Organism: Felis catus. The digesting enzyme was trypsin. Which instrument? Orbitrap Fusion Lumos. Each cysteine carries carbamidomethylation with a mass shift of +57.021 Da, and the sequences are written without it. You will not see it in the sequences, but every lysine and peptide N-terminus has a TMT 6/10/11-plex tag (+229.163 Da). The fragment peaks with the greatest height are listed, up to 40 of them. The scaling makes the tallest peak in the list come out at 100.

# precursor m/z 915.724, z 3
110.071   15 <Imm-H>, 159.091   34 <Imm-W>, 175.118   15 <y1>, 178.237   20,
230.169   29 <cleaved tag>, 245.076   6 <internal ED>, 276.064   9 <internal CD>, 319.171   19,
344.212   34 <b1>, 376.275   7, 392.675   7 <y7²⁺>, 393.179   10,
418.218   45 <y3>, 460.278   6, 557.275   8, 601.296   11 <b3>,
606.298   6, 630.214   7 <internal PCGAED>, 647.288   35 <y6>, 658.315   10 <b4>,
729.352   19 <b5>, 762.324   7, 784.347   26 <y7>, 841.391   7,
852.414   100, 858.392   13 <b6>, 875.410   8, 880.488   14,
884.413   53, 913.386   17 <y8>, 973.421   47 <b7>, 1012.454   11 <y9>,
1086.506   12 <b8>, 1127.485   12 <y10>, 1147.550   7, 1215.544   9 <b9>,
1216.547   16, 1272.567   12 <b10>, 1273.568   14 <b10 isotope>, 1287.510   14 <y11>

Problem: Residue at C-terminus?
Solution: It is arginine (R).

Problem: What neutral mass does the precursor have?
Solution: 2744.150 Da, obtained as 3 × (m/z − 1.00728).

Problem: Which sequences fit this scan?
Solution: NPCGAEDLEGWCDVEHGGDGWR
Assignment confidence: firm

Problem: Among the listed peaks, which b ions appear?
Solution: b1, b3, b4, b5, b6, b7, b8, b9 and b10.

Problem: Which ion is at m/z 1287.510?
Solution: m/z 1287.510: y11, the last 11 residues (CDVEHGGDGWR), charge 1+.

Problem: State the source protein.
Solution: F-box protein 2 (FBXO2, A0ABI8ALC5), residues 167 to 188.